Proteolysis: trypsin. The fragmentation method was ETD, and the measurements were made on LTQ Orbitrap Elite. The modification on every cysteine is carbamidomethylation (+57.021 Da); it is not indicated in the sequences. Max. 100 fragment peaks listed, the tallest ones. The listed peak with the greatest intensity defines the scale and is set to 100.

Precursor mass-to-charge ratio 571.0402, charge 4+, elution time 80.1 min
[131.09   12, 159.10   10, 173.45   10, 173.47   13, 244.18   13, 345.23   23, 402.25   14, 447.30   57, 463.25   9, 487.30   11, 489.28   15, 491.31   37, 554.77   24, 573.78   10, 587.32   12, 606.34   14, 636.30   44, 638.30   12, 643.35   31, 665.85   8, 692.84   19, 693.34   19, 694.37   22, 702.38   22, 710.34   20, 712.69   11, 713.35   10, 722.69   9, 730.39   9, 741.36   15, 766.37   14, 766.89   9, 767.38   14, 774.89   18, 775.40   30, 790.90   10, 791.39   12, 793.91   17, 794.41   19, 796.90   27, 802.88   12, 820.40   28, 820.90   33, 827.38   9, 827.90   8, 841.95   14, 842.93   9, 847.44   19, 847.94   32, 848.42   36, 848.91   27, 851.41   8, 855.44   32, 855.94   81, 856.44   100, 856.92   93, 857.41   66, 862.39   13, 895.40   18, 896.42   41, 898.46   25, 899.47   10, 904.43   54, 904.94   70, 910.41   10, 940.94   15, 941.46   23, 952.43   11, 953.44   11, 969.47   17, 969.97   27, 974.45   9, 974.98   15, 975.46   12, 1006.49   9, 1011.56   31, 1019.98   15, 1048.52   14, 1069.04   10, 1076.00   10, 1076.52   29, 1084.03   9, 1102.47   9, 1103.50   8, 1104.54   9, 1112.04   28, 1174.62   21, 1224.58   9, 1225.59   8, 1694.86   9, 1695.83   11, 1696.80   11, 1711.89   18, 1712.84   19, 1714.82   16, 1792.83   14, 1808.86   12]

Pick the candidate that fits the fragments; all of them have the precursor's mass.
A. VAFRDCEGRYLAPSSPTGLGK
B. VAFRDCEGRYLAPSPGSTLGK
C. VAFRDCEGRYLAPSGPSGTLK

C. c and z ions matched in the spectrum: 19 for A, 22 for B and 28 for C.

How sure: high, 99%
Annotation: 131.09 = z1, 244.18 = z2, 345.23 = z3, 402.25 = z4, 463.25 = z14 3+, 489.28 = z5, 491.31 = c4, 554.77 = c9 2+, 606.34 = c5, 636.30 = c10 2+, 643.35 = z7, 692.84 = c11 2+, 693.34 = c11 2+ iso1, 694.37 = z14 2+, 722.69 = z20 3+, 730.39 = z8, 766.37 = c6, 767.38 = c6 iso1, 820.40 = c14 2+, 820.90 = c14 2+ iso1, 848.91 = c15 2+, 895.40 = c7, 896.42 = z17 2+, 940.94 = c17 2+, 952.43 = c8, 953.44 = c8 iso1, 969.47 = c18 2+, 969.97 = c18 2+ iso1, 1011.56 = z11, 1019.98 = c19 2+, 1076.52 = c20 2+, 1174.62 = z12, 1696.80 = c15